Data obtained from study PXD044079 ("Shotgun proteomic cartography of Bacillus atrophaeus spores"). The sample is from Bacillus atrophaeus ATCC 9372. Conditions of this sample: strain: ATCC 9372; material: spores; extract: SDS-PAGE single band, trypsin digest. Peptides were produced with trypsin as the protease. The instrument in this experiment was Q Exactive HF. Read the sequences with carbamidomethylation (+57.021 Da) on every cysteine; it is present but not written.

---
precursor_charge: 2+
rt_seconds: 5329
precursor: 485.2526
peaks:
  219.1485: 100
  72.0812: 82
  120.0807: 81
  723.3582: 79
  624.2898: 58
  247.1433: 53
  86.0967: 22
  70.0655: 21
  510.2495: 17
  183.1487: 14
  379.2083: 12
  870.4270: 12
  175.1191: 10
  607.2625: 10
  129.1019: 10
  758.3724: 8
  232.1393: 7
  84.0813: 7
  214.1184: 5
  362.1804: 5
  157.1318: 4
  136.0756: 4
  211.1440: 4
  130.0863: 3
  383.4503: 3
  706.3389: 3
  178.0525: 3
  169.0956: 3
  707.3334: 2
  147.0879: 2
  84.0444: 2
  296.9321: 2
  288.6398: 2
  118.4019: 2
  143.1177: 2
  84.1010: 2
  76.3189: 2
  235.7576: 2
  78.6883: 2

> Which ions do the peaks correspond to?
* 72.08 = Imm-V
* 120.08 = Imm-F
* 175.12 = y1
* 214.12 = internal VN
* 219.15 = a2
* 232.14 = y2
* 247.14 = b2
* 362.18 = y6(2+)
* 379.21 = y3
* 510.25 = y4
* 607.26 = y5-NH3
* 624.29 = y5
* 706.34 = y6-NH3
* 723.36 = y6
* 870.43 = y7

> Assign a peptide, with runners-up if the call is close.
* VFVNMFGR 99%

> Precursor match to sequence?
The m/z calculates to 485.2524, so the error is +0.5 ppm.